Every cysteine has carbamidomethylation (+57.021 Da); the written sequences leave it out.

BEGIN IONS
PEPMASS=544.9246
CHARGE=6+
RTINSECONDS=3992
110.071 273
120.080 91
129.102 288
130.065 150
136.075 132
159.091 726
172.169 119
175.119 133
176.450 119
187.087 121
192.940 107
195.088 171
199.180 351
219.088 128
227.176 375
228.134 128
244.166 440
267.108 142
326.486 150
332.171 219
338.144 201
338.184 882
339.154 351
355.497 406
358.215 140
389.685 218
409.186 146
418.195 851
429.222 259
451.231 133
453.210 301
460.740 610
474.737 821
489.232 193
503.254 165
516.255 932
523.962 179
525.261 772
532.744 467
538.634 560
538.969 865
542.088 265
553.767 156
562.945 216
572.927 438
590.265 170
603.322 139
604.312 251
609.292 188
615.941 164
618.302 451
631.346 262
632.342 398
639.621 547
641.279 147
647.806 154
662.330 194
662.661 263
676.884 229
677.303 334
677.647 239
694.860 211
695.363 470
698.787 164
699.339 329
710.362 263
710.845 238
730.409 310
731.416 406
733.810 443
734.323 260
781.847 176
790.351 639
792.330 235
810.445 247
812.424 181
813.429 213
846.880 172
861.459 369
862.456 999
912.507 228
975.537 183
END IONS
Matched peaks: {"y1 +R": 175.119, "y2 +Y": 338.184, "y3 +D": 453.210, "y4 +H": 590.265, "y5 +S": 677.303, "y5++": 339.154, "y6 +D": 792.330, "y8++ +GK": 489.232, "y8+++": 326.486, "y9++ +S": 532.744, "y9+++": 355.497, "y13++": 733.810, "y14++ +L": 790.351, "y15+++ +H": 572.927, "y16+++ +E": 615.941, "y17+++ +A": 639.621, "b4": 429.222, "b6++ +PH": 332.171, "b7++ +D": 389.685, "b8++ +G": 418.195, "b9++ +I": 474.737, "b10++ +T": 525.261, "b11++ +W": 618.302, "b13++ +IA": 710.362, "b18+++": 662.330, "y14-NH3++": 781.847, "b8-H2O++": 409.186, "b10-H2O++": 516.255, "b11-H2O++": 609.292, "prec-NH3^6": 542.088, "int(EH)": 267.108, "int(IAEH)": 451.231, "immonium H": 110.071, "immonium Y": 136.075, "immonium W": 159.091, "b18+++ iso1": 662.661}
Top hit: RGNTPHDGITWIAEHLADTDSGKDSHDYR (prob. 99%)
Modified residues: none
Chemical formula: C138H206N44O49
Error: +1.8 ppm
Explained intensity: 52%
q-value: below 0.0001

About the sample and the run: Sample species: Toxoplasma gondii ME49. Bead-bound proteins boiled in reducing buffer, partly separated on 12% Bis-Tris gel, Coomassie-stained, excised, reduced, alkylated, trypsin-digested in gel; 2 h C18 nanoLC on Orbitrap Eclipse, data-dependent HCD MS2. The proteins had been digested by trypsin. Analysis was carried out on Orbitrap Eclipse.